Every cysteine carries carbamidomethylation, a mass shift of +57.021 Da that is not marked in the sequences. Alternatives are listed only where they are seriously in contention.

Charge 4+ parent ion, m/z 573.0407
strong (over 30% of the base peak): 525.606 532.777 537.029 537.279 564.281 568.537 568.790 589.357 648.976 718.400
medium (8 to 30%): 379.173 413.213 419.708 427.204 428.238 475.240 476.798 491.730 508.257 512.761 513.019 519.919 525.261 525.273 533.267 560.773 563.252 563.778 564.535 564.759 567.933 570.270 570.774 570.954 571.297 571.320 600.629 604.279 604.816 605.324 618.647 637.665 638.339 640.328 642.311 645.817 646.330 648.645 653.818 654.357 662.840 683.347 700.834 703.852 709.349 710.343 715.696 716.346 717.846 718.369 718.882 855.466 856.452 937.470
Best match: GSPHTVHHEVGPAQHEIELSK (confidence 99%)
Modified residues: none
Calculated mass: 2288.1298 Da
Error: +1.7 ppm
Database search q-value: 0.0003
Protein's organism: Candidatus Lokiarchaeum
Order not shown by the fragments: G1-S2, T5-V6, G11-A13, I17-K21
What each peak is: 379.173 b4, 427.204 b8²⁺, 428.238 y7²⁺, 475.240 int(HTVH), 491.730 b9²⁺, 512.761 y18⁴⁺, 525.273 y14³⁺, 537.029 y19⁴⁺, 537.279 y19⁴⁺ isotope, 560.773 b11-H2O²⁺, 568.537 precursor-H2O⁴⁺, 568.790 precursor-NH3⁴⁺, 570.954 y15³⁺, 589.357 y5, 604.816 y11²⁺, 637.665 y17³⁺, 653.818 b13²⁺, 654.357 y12²⁺, 683.347 y18³⁺, 709.349 int(PHTVHH), 715.696 y19³⁺, 716.346 b7, 717.846 b14²⁺, 718.400 y6, 718.882 y13²⁺, 855.466 y7

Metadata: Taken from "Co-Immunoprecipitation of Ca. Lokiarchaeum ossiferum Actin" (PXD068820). The sample material stems from Candidatus Lokiarchaeum ossiferum. Sample details: material: formaldehyde-crosslinked cell lysate; treatment: anti-Lokiactin antibody pull-down; extract: immunoprecipitation, on-bead digest. Peptides were produced with trypsin as the protease. Data acquired on timsTOF HT.